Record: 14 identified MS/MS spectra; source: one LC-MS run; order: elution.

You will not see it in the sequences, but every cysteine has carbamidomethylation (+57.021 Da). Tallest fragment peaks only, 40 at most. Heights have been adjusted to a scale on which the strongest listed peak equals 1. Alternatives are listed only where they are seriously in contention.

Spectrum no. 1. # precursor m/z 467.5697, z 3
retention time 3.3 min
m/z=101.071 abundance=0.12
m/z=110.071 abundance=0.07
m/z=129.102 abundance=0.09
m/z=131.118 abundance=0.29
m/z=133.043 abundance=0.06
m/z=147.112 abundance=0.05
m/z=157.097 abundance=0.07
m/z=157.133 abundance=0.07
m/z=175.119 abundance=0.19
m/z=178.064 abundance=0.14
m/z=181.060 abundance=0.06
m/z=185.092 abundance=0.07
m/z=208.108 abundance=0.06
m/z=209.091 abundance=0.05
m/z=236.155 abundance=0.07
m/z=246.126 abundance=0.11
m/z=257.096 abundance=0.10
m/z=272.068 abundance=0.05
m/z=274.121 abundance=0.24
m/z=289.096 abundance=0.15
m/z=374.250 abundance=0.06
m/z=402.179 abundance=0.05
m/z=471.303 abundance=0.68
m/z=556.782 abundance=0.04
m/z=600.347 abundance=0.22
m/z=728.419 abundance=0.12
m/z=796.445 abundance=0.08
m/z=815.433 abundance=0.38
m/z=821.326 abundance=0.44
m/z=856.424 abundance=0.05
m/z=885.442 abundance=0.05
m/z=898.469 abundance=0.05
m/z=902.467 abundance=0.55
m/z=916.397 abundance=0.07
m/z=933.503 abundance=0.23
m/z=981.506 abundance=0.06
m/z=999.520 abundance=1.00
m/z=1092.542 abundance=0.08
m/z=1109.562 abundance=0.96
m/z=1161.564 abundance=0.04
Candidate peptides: {"LCQPSSQEPAKR": "99%"}
Assigned peaks:
- 101.071: imm. Q
- 133.043: imm. C(cam)
- 157.097: PS-CO internal
- 175.119: y1
- 185.092: PS internal
- 236.155: y4^2
- 246.126: a2
- 274.121: b2
- 289.096: CQ internal
- 374.250: y3
- 402.179: b3
- 471.303: y4
- 600.347: y5
- 815.433: y7
- 885.442: y8-NH3
- 902.467: y8
- 981.506: y9-H2O
- 999.520: y9
- 1109.562: y10-H2O

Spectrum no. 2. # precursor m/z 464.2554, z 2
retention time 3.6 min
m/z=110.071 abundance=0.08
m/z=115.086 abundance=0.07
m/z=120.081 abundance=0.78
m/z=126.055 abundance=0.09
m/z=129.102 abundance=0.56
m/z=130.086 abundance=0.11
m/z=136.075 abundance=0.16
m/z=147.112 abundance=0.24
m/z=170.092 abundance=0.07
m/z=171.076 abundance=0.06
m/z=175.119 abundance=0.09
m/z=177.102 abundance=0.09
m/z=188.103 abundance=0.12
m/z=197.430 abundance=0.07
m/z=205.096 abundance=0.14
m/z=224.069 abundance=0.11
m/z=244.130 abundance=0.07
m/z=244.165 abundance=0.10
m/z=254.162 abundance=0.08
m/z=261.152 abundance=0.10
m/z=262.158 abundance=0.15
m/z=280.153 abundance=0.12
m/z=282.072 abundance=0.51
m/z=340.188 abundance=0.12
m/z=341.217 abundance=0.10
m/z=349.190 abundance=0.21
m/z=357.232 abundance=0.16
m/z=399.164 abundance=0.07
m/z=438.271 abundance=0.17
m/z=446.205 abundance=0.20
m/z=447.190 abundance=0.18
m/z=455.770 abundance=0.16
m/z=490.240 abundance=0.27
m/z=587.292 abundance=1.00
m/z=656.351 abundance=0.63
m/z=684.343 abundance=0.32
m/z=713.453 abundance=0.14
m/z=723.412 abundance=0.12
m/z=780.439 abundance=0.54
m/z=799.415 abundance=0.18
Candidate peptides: {"FGERPPPK": "99%"}
Assigned peaks:
- 120.081: imm. F
- 129.102: y1-H2O
- 130.086: y1-NH3
- 147.112: y1
- 177.102: a2
- 205.096: b2
- 244.165: y2
- 254.162: RP internal
- 341.217: y3
- 438.271: y4
- 490.240: b4
- 587.292: b5
- 656.351: a6
- 684.343: b6
- 723.412: y6
- 780.439: y7

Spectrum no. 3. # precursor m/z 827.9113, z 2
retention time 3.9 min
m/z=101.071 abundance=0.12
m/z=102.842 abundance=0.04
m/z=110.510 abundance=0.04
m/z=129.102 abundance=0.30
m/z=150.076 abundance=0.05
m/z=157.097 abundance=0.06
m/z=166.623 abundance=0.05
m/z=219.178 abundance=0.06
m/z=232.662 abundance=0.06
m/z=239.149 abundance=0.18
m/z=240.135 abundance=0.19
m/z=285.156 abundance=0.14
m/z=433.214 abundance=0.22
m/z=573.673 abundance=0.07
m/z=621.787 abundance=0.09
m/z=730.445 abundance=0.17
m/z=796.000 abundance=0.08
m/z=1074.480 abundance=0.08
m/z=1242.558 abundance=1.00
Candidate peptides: {"GVQKPAGPSTSPDGNSR": "90%"}
Assigned peaks:
- 101.071: imm. Q
- 129.102: a2
- 157.097: b2
- 285.156: b3
- 433.214: y4
- 621.787: y13^2
- 1074.480: y11
- 1242.558: y13

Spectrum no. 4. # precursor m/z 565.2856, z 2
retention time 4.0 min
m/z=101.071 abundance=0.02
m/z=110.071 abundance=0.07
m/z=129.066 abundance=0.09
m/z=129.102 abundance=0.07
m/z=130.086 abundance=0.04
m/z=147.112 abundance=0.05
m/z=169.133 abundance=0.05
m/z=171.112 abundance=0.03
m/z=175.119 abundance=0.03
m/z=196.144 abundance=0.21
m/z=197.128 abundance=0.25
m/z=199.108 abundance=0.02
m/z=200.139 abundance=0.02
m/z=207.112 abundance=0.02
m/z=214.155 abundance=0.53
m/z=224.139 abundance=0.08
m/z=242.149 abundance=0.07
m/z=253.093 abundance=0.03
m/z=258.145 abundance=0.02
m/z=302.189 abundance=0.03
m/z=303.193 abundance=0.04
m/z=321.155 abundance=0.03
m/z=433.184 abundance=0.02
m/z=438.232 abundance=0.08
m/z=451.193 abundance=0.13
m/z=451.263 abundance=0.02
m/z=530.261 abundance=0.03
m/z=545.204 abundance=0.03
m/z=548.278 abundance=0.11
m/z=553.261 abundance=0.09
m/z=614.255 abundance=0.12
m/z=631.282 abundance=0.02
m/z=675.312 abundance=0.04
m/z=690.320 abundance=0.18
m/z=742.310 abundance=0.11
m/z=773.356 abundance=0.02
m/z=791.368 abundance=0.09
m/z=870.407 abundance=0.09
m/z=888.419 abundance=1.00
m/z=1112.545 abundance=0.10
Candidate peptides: {"QIPTHDYQK": "99%"}
Assigned peaks:
- 101.071: a1
- 110.071: imm. H
- 129.102: y1-H2O
- 130.086: y1-NH3
- 147.112: y1
- 171.112: PT-CO internal
- 199.108: PT internal
- 214.155: a2
- 224.139: b2-H2O
- 242.149: b2
- 253.093: HD internal
- 258.145: y2-NH3
- 438.232: y3
- 451.193: PTHD internal
- 553.261: y4
- 614.255: PTHDY internal
- 675.312: b6-NH3
- 690.320: y5
- 742.310: PTHDYQ internal
- 773.356: y6-H2O
- 791.368: y6
- 870.407: y7-H2O
- 888.419: y7

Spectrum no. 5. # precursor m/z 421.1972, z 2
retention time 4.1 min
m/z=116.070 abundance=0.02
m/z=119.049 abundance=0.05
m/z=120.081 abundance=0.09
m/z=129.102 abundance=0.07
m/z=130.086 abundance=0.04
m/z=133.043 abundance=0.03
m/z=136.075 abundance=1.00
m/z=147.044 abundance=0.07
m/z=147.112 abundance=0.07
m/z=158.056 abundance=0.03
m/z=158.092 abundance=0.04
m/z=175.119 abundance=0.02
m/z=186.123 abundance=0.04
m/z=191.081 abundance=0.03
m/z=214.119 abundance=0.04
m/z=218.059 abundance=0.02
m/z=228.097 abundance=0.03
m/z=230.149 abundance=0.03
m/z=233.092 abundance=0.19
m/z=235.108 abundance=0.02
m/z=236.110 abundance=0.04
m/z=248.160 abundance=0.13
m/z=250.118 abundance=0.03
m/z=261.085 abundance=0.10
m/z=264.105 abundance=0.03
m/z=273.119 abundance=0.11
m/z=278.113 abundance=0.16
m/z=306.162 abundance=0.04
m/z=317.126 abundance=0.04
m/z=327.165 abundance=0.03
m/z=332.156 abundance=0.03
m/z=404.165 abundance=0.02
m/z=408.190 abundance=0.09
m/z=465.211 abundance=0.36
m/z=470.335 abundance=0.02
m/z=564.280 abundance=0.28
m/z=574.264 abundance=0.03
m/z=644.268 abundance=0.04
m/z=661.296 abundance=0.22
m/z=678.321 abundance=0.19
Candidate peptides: {"YNVGCTK": "99%"}
Assigned peaks:
- 129.102: y1-H2O
- 130.086: y1-NH3
- 133.043: imm. C(cam)
- 136.075: imm. Y
- 147.112: y1
- 186.123: NV-CO internal
- 214.119: NV internal
- 218.059: GC internal
- 230.149: y2-H2O
- 248.160: y2
- 250.118: a2
- 261.085: b2-NH3
- 278.113: b2
- 317.126: VGC internal
- 408.190: y3
- 465.211: y4
- 564.280: y5
- 661.296: y6-NH3
- 678.321: y6

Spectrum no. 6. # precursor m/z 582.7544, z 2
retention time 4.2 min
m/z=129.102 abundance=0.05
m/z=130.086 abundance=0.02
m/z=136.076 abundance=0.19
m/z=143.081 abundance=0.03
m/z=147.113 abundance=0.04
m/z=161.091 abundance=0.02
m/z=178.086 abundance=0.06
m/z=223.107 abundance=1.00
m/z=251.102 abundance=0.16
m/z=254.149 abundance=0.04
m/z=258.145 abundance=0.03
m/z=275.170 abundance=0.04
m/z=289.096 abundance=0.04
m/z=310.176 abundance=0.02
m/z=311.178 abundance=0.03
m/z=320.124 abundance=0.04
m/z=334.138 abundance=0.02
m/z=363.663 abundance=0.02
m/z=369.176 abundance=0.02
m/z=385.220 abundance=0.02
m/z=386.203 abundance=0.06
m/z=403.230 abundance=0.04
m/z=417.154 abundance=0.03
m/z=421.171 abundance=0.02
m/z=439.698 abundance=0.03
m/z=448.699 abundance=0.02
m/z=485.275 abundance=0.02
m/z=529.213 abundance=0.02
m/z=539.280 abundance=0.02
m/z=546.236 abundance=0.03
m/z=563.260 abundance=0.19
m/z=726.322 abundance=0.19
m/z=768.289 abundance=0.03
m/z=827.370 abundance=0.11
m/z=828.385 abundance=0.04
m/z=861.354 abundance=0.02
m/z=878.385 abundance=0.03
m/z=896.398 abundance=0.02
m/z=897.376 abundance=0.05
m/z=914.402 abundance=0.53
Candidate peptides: {"SYSTYCQQK": "99%"}
Assigned peaks:
- 129.102: y1-H2O
- 130.086: y1-NH3
- 136.076: imm. Y
- 147.113: y1
- 223.107: a2
- 251.102: b2
- 258.145: y2-NH3
- 275.170: y2
- 289.096: CQ internal
- 320.124: b3-H2O
- 363.663: y5^2
- 385.220: y3-H2O
- 386.203: y3-NH3
- 403.230: y3
- 417.154: CQQ internal
- 421.171: b4-H2O
- 448.699: y7-H2O^2
- 546.236: y4-NH3
- 563.260: y4
- 726.322: y5
- 827.370: y6
- 896.398: y7-H2O
- 897.376: y7-NH3
- 914.402: y7

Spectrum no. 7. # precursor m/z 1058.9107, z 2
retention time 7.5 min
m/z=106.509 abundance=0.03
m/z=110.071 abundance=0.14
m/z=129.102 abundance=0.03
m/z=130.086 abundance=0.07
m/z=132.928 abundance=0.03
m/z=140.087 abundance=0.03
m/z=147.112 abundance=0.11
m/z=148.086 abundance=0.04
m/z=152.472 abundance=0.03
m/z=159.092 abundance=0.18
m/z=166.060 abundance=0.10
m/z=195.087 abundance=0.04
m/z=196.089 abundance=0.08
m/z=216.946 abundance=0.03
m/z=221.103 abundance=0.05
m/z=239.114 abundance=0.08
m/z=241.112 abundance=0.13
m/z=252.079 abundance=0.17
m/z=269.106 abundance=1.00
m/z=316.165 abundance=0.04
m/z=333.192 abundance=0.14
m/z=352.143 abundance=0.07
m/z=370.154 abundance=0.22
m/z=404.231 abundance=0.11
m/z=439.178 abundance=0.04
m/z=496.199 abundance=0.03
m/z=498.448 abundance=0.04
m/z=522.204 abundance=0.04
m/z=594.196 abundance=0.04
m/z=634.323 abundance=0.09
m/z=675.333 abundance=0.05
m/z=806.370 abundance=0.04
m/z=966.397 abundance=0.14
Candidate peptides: {"MHTSTGGGFCDCGDTEAWK": "90%"}
Assigned peaks:
- 110.071: imm. H
- 129.102: y1-H2O
- 130.086: y1-NH3
- 147.112: y1
- 159.092: imm. W
- 221.103: HT-H2O internal
- 239.114: HT internal
- 241.112: a2
- 269.106: b2
- 316.165: y2-NH3
- 333.192: y2
- 352.143: b3-H2O
- 370.154: b3
- 404.231: y3
- 439.178: b4-H2O
- 634.323: y5
- 806.370: y7
- 966.397: y8

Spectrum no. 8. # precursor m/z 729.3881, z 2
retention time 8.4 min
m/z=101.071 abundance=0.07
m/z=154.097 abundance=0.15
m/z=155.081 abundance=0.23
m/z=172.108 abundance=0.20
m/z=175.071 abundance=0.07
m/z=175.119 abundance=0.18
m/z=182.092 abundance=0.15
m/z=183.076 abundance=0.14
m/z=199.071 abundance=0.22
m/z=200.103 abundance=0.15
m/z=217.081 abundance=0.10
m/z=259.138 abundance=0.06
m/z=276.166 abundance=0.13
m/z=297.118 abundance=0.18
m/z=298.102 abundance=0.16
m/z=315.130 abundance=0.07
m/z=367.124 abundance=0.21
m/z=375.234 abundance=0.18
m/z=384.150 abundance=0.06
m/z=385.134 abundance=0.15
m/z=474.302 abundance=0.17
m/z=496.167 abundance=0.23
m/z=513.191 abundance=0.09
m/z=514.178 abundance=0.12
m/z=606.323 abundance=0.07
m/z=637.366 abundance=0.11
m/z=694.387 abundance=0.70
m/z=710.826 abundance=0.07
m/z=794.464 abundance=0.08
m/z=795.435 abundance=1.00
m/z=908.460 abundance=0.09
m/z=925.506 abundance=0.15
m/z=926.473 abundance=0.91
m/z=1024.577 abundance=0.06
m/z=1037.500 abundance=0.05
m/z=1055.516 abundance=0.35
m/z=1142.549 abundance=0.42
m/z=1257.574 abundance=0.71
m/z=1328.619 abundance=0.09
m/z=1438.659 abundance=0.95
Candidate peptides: {"FTNAVMLQQHIR": "90%"}
Assigned peaks:
- 101.071: imm. Q
- 175.119: y1
- 794.464: y6
- 908.460: y7-NH3
- 925.506: y7
- 1024.577: y8

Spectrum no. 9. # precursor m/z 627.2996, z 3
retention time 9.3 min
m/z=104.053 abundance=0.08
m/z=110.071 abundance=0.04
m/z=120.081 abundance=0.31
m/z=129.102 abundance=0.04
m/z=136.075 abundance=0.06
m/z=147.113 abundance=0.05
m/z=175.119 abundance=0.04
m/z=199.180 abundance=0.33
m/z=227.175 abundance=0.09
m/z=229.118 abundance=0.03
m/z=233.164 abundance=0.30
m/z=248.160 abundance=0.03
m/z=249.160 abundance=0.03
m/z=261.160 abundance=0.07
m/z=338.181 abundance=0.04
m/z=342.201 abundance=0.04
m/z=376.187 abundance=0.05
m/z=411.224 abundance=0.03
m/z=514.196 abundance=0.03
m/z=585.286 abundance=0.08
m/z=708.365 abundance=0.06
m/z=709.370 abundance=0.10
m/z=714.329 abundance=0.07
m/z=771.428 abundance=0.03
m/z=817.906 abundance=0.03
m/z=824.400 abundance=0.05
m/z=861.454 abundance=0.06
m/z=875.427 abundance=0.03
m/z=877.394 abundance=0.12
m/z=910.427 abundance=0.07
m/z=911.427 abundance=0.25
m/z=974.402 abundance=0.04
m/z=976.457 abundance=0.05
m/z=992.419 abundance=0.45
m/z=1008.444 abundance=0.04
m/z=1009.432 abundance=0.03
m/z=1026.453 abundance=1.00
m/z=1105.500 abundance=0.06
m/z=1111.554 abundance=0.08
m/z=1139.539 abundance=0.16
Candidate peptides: {"MNGTLDHPDQPDLDAIK": "90%"}
Assigned peaks:
- 104.053: imm. M
- 110.071: imm. H
- 129.102: y1-H2O
- 147.113: y1
- 771.428: y7
- 817.906: y15^2
- 1111.554: y10

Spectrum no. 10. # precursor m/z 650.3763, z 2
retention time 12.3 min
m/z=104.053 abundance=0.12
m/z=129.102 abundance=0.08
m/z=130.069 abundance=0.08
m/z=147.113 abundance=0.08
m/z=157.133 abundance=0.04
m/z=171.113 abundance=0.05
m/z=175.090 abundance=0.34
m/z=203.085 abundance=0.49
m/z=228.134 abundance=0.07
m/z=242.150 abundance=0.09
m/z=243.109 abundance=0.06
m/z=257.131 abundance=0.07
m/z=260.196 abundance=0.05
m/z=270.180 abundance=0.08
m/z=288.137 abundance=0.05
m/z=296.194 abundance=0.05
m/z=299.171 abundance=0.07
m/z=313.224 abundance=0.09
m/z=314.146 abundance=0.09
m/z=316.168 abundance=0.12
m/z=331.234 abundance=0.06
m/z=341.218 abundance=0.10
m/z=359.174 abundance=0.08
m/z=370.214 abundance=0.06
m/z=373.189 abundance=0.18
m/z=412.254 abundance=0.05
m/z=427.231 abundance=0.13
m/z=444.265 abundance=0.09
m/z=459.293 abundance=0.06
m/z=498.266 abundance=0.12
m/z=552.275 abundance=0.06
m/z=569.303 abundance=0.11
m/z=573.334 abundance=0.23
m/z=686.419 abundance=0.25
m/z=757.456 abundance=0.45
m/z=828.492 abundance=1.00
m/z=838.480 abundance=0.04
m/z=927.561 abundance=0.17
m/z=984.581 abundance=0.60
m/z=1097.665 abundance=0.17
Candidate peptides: {"MALGVAAINQAIK": "99%"}
Assigned peaks:
- 104.053: imm. M
- 129.102: y1-H2O
- 147.113: y1
- 171.113: LG internal
- 175.090: a2
- 203.085: b2
- 228.134: IN internal
- 242.150: ALG internal
- 243.109: NQ internal
- 260.196: y2
- 270.180: LGV internal
- 299.171: AIN internal
- 313.224: y3-H2O
- 314.146: NQA internal
- 316.168: b3
- 331.234: y3
- 341.218: ALGV internal
- 373.189: b4
- 427.231: AINQ internal
- 459.293: y4
- 573.334: y5
- 686.419: y6
- 757.456: y7
- 828.492: y8
- 927.561: y9
- 984.581: y10
- 1097.665: y11

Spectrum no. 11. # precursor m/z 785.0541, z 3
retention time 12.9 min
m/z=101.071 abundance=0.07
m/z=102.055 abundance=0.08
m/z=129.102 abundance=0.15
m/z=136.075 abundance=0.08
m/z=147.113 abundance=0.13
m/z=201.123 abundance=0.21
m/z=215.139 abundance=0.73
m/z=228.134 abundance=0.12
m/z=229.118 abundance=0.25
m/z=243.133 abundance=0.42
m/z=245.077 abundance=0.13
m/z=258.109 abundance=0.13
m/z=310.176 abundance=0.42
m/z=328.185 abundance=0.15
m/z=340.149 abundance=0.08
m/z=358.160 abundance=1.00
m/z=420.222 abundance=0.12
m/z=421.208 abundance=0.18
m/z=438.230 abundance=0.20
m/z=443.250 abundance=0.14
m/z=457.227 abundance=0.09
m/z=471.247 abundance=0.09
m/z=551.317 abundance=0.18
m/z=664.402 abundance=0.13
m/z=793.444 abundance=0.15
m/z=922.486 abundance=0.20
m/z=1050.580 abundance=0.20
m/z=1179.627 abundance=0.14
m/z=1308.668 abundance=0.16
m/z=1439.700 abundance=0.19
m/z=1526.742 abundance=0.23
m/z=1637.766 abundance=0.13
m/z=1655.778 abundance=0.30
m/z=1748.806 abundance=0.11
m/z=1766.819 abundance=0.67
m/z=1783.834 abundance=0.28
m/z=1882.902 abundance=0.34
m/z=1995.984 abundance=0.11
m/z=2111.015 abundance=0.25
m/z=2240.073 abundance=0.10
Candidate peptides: {"LEDLVQESMEEKEELLQYK": "99%"}
Assigned peaks:
- 101.071: imm. Q
- 102.055: imm. E
- 129.102: y1-H2O
- 136.075: imm. Y
- 147.113: y1
- 201.123: DL-CO internal
- 215.139: a2
- 228.134: VQ internal
- 229.118: DL internal
- 243.133: b2
- 245.077: ED internal
- 258.109: QE internal
- 310.176: y2
- 328.185: DLV internal
- 340.149: b3-H2O
- 358.160: b3
- 420.222: y3-H2O
- 421.208: y3-NH3
- 438.230: y3
- 443.250: a4
- 457.227: EDLV internal
- 471.247: b4
- 551.317: y4
- 664.402: y5
- 793.444: y6
- 922.486: y7
- 1050.580: y8
- 1179.627: y9
- 1308.668: y10
- 1439.700: y11
- 1526.742: y12
- 1637.766: y13-H2O
- 1655.778: y13
- 1766.819: y14-NH3
- 1783.834: y14
- 1882.902: y15
- 1995.984: y16
- 2111.015: y17
- 2240.073: y18

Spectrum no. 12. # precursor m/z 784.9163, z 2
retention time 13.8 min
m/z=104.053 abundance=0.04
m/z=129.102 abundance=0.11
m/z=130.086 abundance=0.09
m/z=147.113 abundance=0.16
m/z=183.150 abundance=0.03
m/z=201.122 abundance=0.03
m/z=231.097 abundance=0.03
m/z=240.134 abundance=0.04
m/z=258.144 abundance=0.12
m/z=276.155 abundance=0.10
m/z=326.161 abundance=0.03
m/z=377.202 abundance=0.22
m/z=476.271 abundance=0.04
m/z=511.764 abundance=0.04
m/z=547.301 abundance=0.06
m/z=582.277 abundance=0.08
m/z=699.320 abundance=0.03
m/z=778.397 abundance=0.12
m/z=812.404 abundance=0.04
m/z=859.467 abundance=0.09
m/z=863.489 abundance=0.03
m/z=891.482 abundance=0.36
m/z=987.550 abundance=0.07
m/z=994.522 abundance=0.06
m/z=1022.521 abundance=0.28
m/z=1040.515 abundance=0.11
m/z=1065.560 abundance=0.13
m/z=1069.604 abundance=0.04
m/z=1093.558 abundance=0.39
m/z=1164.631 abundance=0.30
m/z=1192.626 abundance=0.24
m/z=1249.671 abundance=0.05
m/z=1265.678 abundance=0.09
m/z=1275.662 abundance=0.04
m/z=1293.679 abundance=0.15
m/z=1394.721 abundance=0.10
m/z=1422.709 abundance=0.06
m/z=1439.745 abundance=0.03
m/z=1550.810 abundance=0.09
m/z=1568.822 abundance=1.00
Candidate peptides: {"[-17.0265]-QQWRPVLMAVTEK": "99%"}
Assigned peaks:
- 104.053: imm. M
- 129.102: y1-H2O
- 130.086: y1-NH3
- 147.113: y1
- 201.122: VT internal
- 231.097: TE internal
- 258.144: y2-H2O
- 276.155: y2
- 377.202: y3
- 476.271: y4
- 511.764: b8^2
- 582.277: b4
- 778.397: b6
- 863.489: a7
- 891.482: b7
- 987.550: y9
- 994.522: a8
- 1022.521: b8
- 1065.560: a9
- 1093.558: b9
- 1164.631: a10
- 1192.626: b10
- 1265.678: a11
- 1275.662: b11-H2O
- 1293.679: b11
- 1394.721: a12
- 1422.709: b12
- 1568.822: parent

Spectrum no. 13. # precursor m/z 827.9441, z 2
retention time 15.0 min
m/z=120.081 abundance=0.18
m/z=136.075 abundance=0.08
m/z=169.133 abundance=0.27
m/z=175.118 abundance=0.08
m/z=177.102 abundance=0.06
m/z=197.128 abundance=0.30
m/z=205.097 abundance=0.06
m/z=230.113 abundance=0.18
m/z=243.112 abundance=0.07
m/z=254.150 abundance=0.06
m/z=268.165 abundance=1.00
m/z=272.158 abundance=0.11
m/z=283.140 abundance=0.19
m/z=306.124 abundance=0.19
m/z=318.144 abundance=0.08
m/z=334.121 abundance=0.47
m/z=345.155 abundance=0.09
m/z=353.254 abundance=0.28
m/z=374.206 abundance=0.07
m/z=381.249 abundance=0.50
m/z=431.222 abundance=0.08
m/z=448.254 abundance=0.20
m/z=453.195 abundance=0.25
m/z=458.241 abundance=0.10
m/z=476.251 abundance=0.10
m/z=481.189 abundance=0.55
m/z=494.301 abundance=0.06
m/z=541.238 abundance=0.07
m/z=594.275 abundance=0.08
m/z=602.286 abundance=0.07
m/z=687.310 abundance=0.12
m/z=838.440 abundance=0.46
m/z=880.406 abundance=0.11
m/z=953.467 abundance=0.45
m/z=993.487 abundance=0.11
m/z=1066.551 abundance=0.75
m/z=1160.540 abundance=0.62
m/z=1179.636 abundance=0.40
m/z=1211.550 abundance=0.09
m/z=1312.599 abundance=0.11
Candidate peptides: {"GFTGLIIDGGLYTATR": "90%"}
Assigned peaks:
- 120.081: imm. F
- 136.075: imm. Y
- 175.118: y1
- 177.102: a2
- 205.097: b2
- 254.150: TGL-H2O internal
- 272.158: TGL internal
- 345.155: b4-H2O
- 431.222: y4-NH3
- 448.254: y4
- 458.241: b5-H2O
- 476.251: b5
- 838.440: y8
- 953.467: y9
- 1066.551: y10
- 1179.636: y11

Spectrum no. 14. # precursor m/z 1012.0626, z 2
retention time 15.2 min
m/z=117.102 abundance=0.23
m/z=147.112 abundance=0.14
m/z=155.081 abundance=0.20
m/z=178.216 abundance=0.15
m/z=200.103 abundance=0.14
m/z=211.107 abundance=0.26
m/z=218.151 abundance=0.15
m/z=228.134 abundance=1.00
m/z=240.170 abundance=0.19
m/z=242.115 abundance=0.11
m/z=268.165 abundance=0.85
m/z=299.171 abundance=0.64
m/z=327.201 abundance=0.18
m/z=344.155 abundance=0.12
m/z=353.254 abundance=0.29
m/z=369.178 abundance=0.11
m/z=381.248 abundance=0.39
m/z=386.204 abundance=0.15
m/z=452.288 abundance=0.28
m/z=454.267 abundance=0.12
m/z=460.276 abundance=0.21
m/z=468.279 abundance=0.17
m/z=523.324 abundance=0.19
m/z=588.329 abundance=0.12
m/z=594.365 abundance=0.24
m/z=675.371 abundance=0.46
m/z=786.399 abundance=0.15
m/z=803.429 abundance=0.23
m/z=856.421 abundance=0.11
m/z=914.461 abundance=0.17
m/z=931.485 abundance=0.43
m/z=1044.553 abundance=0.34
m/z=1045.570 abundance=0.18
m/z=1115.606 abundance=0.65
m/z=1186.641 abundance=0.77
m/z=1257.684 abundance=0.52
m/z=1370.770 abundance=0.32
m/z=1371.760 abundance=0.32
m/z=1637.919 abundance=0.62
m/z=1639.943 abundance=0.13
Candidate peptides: {"VQASPGLLAAALQQSQELAK": "99%"}
Assigned peaks:
- 147.112: y1
- 155.081: PG internal
- 200.103: QA internal
- 211.107: b2-NH3
- 218.151: y2
- 228.134: b2
- 242.115: SPG internal
- 268.165: PGL internal
- 299.171: b3
- 327.201: LAAA internal
- 344.155: QQS internal
- 369.178: b4-NH3
- 381.248: PGLL internal
- 386.204: b4
- 452.288: PGLLA internal
- 460.276: y4
- 523.324: PGLLAA internal
- 588.329: y5
- 675.371: y6
- 786.399: y7-NH3
- 803.429: y7
- 914.461: y8-NH3
- 931.485: y8
- 1044.553: y9
- 1115.606: y10
- 1186.641: y11
- 1257.684: y12
- 1370.770: y13
- 1637.919: y16

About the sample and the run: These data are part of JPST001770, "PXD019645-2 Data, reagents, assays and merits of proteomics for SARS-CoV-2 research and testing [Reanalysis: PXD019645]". The protease here was trypsin. Instrument used: Orbitrap Fusion Lumos.